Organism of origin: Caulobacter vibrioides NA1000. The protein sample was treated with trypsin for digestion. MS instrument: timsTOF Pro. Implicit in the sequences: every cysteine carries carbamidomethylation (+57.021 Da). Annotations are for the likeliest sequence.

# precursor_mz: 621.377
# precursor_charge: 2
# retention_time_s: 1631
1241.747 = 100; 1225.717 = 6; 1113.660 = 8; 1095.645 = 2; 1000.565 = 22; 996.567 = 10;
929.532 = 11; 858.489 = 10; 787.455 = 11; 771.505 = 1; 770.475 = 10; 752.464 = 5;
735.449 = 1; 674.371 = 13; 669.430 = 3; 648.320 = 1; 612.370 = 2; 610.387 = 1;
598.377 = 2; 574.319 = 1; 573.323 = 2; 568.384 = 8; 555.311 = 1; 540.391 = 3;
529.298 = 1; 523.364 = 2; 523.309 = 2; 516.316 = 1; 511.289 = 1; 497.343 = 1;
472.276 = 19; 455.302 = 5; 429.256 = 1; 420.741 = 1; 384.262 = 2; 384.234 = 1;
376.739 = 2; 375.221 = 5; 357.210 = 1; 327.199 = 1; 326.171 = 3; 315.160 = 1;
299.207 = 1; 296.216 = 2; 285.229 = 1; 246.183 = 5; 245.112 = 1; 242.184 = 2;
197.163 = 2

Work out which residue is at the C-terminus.
Lysine, written K.

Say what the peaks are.
y2 at 246.183; y3 at 375.221; y4 at 472.276; y5 at 573.323; y6 at 674.371; y7 at 787.455; y8 at 858.489; y9 at 929.532; y10 at 1000.565; y11 at 1113.660; b2 at 242.184; b4 at 384.262; b5 at 455.302; b6 at 568.384; b7 at 669.430; b8 at 770.475; b10 at 996.567; b11 at 1095.645; y3-H2O at 357.210; y5-H2O at 555.311; y8-H2O++ at 420.741; b8-H2O at 752.464; b8-H2O++ at 376.739; a3 at 285.229; precursor-H2O++ at 612.370; precursor at 1241.747; internal PEV at 326.171

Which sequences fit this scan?
KLAAALTTPEVK, firm, 99%

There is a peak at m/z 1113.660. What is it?
It is y11 at m/z 1113.660: the last 11 residues (LAAALTTPEVK), charge 1+.

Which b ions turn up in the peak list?
b2, b4, b5, b6, b7, b8, b10 and b11.

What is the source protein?
Lipoprotein (CCNA_02747, A0A0H3CD03), residues 244 to 255.